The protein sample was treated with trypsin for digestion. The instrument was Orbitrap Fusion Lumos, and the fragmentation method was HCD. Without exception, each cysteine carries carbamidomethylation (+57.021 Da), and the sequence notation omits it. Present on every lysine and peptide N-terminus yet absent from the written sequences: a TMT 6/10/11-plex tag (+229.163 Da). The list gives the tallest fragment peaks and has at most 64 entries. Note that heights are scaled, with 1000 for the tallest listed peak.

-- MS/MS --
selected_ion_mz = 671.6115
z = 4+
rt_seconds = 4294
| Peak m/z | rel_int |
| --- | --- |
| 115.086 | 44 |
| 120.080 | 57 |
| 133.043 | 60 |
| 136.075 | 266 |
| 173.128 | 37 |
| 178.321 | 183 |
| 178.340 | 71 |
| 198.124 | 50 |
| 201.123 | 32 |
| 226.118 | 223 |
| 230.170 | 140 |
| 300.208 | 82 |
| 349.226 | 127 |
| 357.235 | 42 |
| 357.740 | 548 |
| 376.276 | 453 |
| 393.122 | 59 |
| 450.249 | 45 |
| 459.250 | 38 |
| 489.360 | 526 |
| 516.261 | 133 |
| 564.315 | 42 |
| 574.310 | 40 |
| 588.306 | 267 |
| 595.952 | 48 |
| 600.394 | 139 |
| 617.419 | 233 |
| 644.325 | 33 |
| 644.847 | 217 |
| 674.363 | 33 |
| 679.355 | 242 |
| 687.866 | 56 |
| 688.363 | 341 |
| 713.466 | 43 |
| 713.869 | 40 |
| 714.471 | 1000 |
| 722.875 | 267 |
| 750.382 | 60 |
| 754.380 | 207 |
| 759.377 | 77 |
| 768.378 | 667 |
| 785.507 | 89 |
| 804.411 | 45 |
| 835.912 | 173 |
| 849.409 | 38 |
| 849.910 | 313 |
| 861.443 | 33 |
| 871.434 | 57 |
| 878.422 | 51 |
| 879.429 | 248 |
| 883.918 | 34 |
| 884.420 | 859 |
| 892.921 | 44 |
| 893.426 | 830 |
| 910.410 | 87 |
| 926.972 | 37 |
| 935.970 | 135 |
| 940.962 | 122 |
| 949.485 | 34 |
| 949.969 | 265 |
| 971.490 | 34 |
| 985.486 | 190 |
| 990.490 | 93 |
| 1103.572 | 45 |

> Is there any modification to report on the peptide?
Negative.

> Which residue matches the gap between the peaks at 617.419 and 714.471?
With a residue mass of 97.053, proline (P) matches the gap of 97.052.

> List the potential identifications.
GNDQVRFELSCYSLAPQIK [99%]

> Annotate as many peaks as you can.
120.080 F immonium
133.043 C(cam) immonium
136.075 Y immonium
173.128 internal LS-CO
198.124 internal PQ-CO
201.123 internal LS
226.118 internal PQ
230.170 cleaved tag
349.226 y4-NH3++
357.740 y4++
376.276 y1
450.249 b6++
489.360 y2
516.261 b3
588.306 b8++
600.394 y3-NH3
617.419 y3
644.325 b4
644.847 b9++
679.355 b10-H2O++
688.363 b10++
714.471 y4
759.377 b11-H2O++
768.378 b11++
785.507 y5
849.910 b12++
884.420 b13-H2O++
893.426 b13++
940.962 b14-H2O++
949.969 b14++
985.486 b15++

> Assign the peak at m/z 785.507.
The peak at m/z 785.507 is the ion y5, which here means the last 5 residues (APQIK), charge 1+.

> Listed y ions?
y1, y2, y3, y4 and y5.